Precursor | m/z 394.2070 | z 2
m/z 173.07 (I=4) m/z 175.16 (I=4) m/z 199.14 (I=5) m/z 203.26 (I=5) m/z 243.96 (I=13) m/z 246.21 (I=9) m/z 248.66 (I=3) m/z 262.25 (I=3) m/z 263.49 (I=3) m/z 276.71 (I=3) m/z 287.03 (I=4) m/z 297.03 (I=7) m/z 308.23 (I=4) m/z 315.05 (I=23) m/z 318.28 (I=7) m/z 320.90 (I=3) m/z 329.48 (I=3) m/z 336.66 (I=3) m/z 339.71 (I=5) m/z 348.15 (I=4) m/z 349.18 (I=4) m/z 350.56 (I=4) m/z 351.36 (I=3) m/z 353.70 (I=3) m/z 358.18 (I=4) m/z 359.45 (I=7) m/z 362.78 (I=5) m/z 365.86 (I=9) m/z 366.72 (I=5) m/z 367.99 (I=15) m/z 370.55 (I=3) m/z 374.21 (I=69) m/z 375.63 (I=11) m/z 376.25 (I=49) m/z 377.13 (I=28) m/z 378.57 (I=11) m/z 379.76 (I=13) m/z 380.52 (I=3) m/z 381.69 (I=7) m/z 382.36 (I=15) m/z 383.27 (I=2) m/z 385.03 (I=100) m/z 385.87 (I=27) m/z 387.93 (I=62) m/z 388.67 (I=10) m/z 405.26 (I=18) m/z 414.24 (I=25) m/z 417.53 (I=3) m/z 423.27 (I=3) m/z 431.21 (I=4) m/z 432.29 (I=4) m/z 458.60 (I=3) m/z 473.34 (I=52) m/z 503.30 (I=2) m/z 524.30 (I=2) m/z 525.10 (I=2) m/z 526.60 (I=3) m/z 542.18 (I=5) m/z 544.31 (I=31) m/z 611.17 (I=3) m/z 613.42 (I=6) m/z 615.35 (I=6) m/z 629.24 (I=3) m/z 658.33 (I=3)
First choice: N(+0.98)GAAVQAR (confidence 99%)
Modified residues: deamidation on N1 | Calculated mass: 786.3984 Da | Precursor error: +1.3 ppm | Bonds covered: 6 of 7 | Protein: beta-glucosidase (SAMN02745229_00781, A0A1M5UXD4) | Location: 112-119 | Species: Butyrivibrio fibrisolvens | Neutral mass: 786.399 Da | Stretches of unproven order: N1-G2
Fragment ions:
173.07: b2
175.16: y1
243.96: b3
246.21: y2
315.05: b4
374.21: y3
385.03: parent-H2O(2+)
414.24: b5
473.34: y4
524.30: b6-H2O
542.18: b6
544.31: y5
615.35: y6

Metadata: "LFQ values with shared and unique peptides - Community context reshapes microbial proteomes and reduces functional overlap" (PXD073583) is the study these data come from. Conditions of this sample: medium: YCFA medium. Digestion: trypsin. Fragmentation by CID. Fragment masses are of low resolution, good to about 0.5 m/z.